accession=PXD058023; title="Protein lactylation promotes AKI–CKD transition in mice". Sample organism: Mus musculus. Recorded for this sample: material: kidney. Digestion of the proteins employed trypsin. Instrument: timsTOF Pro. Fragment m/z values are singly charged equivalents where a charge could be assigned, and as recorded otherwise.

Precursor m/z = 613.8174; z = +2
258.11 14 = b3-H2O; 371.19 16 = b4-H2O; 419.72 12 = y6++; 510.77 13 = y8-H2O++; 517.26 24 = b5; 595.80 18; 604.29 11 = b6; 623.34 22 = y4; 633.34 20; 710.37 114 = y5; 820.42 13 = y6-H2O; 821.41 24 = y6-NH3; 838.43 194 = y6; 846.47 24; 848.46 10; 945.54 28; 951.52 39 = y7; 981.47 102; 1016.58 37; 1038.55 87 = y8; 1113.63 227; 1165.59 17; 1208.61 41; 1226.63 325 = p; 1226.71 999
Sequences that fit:
- STSIQSFK[hydroxyisobutyryl]DK (fairly high, 85%)
- none of these (very low, 15%)
Mods: hydroxyisobutyrylation on K8
Chemical formula: C53H87N13O20
Calculated monoisotopic mass: 1225.6190 Da
Mass error: +1.0 ppm
Taxon: Mus musculus
Order not shown by the fragments: S1-T2, F7-K10